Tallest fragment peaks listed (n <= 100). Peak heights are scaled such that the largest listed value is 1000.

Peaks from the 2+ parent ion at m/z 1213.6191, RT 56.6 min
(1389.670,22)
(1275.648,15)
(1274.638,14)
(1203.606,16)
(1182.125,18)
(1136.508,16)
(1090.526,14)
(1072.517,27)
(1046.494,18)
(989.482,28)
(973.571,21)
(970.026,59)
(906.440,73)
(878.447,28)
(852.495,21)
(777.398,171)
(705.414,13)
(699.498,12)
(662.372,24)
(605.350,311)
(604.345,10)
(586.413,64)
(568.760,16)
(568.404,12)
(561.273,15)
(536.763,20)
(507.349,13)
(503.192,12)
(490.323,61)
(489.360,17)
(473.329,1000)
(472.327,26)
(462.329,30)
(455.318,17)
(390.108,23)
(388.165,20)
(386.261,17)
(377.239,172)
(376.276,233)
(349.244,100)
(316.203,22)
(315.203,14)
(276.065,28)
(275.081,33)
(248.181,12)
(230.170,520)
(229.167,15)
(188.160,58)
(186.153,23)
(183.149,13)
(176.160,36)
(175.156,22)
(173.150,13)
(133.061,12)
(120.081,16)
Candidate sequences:
1. [TMT6plex]-FLDGDEM[Oxidation]TLADC[Carbamidomethyl]NLLPK[TMT6plex] (high, 99%)
Mods: a TMT 6/10/11-plex tag on the N-terminus, oxidation on M7, carbamidomethylation on C12 and a TMT 6/10/11-plex tag on K17 | Chemical formula: C100[13C]8H174N22[15N]2O34S2 | Calculated mass: 2425.2275 Da | Bonds covered: 11 of 16 | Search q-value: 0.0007 | From protein: Chloride intracellular channel protein 4 (Clic4, Q9QYB1) | Location: 178-194 | Species: Mus musculus | Measured neutral mass: 2425.224 Da | Residues the ladder does not order: M7-D11, C12-N13
What each peak is: F immonium at 120.08; tag ion at 230.17; internal-C[Carbamidomethyl]N at 275.08; internal-DC[Carbamidomethyl] at 276.07; a1 at 349.24; y1 at 376.28; b1 at 377.24; internal-C[Carbamidomethyl]NL at 388.17; internal-DC[Carbamidomethyl]N at 390.11; y2-H2O at 455.32; a2 at 462.33; y2 at 473.33; b2 at 490.32; internal-DC[Carbamidomethyl]NL at 503.19; y3-H2O at 568.40; y3 at 586.41; b3 at 605.35; b4 at 662.37; y4 at 699.50; b5 at 777.40; a6 at 878.45; b6 at 906.44; y6 at 973.57; b7-CH4SO at 989.48; b8-CH4SO at 1090.53; b8-H2O at 1136.51; b9-CH4SO at 1203.61; b11-CH4SO at 1389.67

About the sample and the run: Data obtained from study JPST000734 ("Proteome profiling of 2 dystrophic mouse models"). The material is from Mus musculus. The sample: strain: C57BL/6 background; material: tibialis anterior muscle; health: mixed: healthy and Duchenne muscular dystrophy models; time: 80 weeks of age; multiplexed genotypes: wild type, mdx, mdx52 (3 mice each); fraction: IEF fraction 07. Digestion protease: trypsin. Data were collected with HCD fragmentation on Q Exactive.